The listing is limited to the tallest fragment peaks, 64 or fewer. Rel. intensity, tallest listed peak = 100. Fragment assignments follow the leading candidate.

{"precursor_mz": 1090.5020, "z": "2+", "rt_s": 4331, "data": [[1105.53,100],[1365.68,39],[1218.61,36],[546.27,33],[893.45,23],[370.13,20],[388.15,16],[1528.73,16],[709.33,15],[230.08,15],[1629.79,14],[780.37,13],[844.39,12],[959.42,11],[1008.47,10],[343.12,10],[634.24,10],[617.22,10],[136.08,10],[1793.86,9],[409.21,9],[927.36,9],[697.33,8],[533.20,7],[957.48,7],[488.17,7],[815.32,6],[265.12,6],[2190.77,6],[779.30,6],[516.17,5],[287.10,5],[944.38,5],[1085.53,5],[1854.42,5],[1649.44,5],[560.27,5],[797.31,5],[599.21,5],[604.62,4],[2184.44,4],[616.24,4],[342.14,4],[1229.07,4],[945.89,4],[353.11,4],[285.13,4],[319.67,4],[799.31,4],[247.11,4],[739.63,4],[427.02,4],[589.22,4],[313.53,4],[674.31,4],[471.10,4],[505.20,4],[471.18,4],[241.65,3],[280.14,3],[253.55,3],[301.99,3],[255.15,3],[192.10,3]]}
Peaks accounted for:
| m/z | ion |
|---|---|
| 136.08 | immonium Y |
| 230.08 | b2 |
| 247.11 | internal TY-18 |
| 265.12 | internal TY |
| 285.13 | internal HF |
| 287.10 | b3 |
| 370.13 | b4-18 |
| 388.15 | b4 |
| 409.21 | y3 |
| 533.20 | b5-18 |
| 546.27 | y4 |
| 560.27 | internal PDIAY |
| 634.24 | b6-18 |
| 697.33 | internal PDIAYH |
| 709.33 | y5 |
| 780.37 | y6 |
| 797.31 | b7-18 |
| 815.32 | b7 |
| 893.45 | y7 |
| 944.38 | b8-18 |
| 1008.47 | y8 |
| 1105.53 | y9 |
| 1218.61 | y10 |
| 1365.68 | y11 |
| 1528.73 | y12 |
| 1629.79 | y13 |
What it could be:
1. NDGTYTYFLPDIAYHFDK | very high
Mods: none
Elemental formula: C103H138N22O31
Mass error: -0.2 ppm
Share of listed intensity explained: 69%
Residues the ladder does not order: N1-D2, F16-K18

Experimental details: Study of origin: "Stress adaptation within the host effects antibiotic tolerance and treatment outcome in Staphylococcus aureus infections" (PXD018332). The biological source of the sample is Staphylococcus aureus. Insoluble protein fraction digested with trypsin by microwave-assisted digestion (60°C, 30 min), dried, dissolved in 0.1% formic acid; nanoAcquity UPLC coupled to Q Exactive, HCD fragmentation. Sample conditions: extract: insoluble protein fraction, trypsin digest. Enzyme used for proteolysis: trypsin. Spectrometer: Q Exactive.